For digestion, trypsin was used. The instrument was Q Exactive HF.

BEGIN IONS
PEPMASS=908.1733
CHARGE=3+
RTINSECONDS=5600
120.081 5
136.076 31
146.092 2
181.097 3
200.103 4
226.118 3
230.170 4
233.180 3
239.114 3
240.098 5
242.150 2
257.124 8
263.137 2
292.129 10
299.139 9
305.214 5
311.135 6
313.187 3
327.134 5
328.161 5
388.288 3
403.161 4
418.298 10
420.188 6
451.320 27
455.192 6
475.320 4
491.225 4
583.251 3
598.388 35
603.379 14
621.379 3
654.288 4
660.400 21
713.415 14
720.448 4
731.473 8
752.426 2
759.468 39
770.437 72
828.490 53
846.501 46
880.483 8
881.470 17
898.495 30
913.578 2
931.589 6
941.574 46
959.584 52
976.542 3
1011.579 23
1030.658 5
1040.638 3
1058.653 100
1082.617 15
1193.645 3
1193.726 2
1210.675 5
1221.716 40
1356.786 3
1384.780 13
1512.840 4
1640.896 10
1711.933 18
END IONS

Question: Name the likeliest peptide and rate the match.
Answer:
1. [TMTpro]-LGQGVSLVYYQQALQGDFK[TMTpro]: almost certain

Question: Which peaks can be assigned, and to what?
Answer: 120.081 F immonium, 136.076 Y immonium, 200.103 internal QA, 242.150 internal LQ, 257.124 internal QQ, 263.137 internal VY, 292.129 internal YQ, 299.139 internal YY-CO, 305.214 tag ion, 313.187 internal QAL, 327.134 internal YY, 328.161 internal QQA, 418.298 b1, 420.188 internal YQQ, 451.320 y1, 455.192 internal YYQ, 475.320 b2, 491.225 internal YQQA, 583.251 internal YYQQ, 598.388 y2, 603.379 b3, 660.400 b4, 713.415 y3, 731.473 a5, 752.426 y4-H2O, 759.468 b5, 770.437 y4, 828.490 b6-H2O, 846.501 b6, 880.483 y5-H2O, 881.470 y5-NH3, 898.495 y5, 931.589 a7, 941.574 b7-H2O, 959.584 b7, 1011.579 y6, 1030.658 a8, 1040.638 b8-H2O, 1058.653 b8, 1082.617 y7, 1193.645 y8-NH3, 1193.726 a9, 1210.675 y8, 1221.716 b9, 1356.786 a10, 1384.780 b10, 1512.840 b11, 1640.896 b12, 1711.933 b13

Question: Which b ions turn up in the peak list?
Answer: b1, b2, b3, b4, b5, b6, b7, b8, b9, b10, b11, b12 and b13.

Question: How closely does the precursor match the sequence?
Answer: Using the theoretical m/z of 908.1735, one obtains an error of -0.2 ppm.

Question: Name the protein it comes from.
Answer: Junctional adhesion molecule B (Jam2, Q3MHC0), residues 67 to 85.

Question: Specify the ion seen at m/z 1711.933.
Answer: m/z 1711.933: b13, the first 13 residues (LGQGVSLVYYQQA), charge 1+.